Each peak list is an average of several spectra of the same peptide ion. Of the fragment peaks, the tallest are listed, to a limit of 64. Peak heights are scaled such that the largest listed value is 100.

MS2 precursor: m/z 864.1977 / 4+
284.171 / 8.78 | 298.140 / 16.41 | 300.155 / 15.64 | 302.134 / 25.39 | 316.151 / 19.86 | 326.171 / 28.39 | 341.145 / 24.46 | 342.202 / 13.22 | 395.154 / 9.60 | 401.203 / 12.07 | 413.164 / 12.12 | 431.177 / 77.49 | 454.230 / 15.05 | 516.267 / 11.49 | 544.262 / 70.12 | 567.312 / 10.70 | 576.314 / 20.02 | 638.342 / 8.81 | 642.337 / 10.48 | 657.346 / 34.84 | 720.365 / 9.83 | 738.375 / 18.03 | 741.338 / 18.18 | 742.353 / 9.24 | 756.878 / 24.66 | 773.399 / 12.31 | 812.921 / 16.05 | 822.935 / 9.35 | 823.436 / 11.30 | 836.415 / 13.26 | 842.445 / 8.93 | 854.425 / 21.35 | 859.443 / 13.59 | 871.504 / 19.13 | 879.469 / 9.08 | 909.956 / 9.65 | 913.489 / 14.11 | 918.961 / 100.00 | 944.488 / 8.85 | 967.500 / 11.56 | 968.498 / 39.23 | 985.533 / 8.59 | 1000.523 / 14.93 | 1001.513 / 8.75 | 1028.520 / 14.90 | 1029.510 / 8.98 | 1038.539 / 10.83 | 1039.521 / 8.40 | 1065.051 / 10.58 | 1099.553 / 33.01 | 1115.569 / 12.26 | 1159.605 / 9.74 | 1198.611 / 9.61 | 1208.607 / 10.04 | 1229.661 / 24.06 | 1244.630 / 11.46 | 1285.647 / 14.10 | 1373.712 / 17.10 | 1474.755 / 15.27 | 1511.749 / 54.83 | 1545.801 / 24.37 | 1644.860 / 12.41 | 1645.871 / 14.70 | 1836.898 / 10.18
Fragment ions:
300.155,b3+
302.134,internal EAT
341.145,internal PQD
342.202,internal DII
401.203,b4+
454.230,internal PQDI
567.312,internal PQDII
576.314,y4+
638.342,internal PQDIIA
741.338,b7+
742.353,b7+ M+1
773.399,y14++
822.935,y15++
823.436,y15++ M+1
836.415,b8-H2O+
854.425,b8+
871.504,y7+
879.469,y16++
967.500,b9+
968.498,y8-NH3+
985.533,y8+
1000.523,y19++
1038.539,b10+
1065.051,y20++
1115.569,y21++
1208.607,y22++
1229.661,y10+
1373.712,y12+
1474.755,y13+
1511.749,b14+
1545.801,y14+
1644.860,y15+
1645.871,y15+ M+1
Matches:
  VEATPQDIIAWTEGNALVATGSPFNPVVWKDK [99%]
Explained intensity: 46%
Backbone bonds with an ion: 19 of 31
Protein match: NAD-dependent malic enzyme (maeA, P26616)
Position in protein: 423-454
Protein's organism: Escherichia coli

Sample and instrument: Sample from Escherichia coli. How were the ions fragmented? By HCD.